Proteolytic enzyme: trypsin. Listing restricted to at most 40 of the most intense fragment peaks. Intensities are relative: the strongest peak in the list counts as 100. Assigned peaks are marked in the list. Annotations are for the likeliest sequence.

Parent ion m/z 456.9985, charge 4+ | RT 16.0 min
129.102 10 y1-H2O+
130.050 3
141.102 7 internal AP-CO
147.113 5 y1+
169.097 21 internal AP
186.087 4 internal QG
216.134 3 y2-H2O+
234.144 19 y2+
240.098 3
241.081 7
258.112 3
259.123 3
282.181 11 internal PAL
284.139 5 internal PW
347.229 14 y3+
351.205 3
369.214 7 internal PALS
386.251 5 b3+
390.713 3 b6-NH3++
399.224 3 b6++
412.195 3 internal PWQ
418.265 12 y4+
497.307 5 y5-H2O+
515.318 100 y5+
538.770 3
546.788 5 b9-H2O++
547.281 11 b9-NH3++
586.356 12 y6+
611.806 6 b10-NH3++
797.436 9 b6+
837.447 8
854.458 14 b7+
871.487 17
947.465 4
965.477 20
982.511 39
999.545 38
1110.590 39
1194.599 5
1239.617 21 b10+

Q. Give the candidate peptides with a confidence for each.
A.
1) TKRPWQGQQEAPALSK - 99%

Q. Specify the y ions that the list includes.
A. y1, y2, y3, y4, y5 and y6.

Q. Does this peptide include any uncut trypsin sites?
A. The count is 1, after K2.